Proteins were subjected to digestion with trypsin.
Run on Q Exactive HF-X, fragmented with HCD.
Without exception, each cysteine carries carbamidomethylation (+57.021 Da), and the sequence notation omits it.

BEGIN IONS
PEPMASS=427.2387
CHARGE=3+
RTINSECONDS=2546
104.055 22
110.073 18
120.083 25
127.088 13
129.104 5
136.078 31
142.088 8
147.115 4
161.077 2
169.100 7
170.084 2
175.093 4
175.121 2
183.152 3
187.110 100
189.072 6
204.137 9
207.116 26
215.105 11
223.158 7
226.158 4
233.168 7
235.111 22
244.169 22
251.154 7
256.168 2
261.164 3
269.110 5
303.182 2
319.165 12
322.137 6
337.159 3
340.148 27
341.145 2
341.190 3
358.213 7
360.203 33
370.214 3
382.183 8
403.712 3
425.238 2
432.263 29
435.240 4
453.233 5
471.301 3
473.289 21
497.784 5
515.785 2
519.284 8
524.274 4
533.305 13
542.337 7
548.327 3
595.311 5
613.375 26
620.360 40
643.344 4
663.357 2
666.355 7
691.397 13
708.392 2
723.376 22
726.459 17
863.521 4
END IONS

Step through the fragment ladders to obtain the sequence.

The uncharged mass of the precursor at m/z 427.2387 (3+) is 1278.694 Da.

y series (read from the C-terminus; start 19.018, water plus a proton):
y1 147.115: +128.097 = K
y2 244.169: +97.054 = P
y3 358.213: +114.044 = N
y4 471.301: +113.088 = L/I
y5 542.337: +71.036 = A
y6 613.375: +71.038 = A
y7 726.459: +113.084 = L/I
y8 863.521: +137.062 = H
MH+ exceeds the last y ion by 416.18, corresponding to unidentified residues

That gives [gap 416.18]HLAALNPK; these steps do not settle the rest. Read L as L or I.

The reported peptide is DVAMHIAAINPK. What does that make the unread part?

DVAM accounts for the 416.18 gap (calc. 416.173).
Peptide mass: 1278.675 Da (calculated).

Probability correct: 0.99
Labelled peaks: {"Imm-M": 104.055, "Imm-H": 110.073, "y1-H2O": 129.104, "y1": 147.115, "a2": 187.110, "b2": 215.105, "y2-H2O": 226.158, "y2": 244.169, "int(IAA)": 256.168, "int(AMH)": 340.148, "y3-NH3": 341.190, "y3": 358.213, "int(AAIN)": 370.214, "y8++": 432.263, "int(AMHI)": 453.233, "y4": 471.301, "y9++": 497.784, "y10++": 533.305, "y5": 542.337, "y6": 613.375, "y7": 726.459, "y8": 863.521}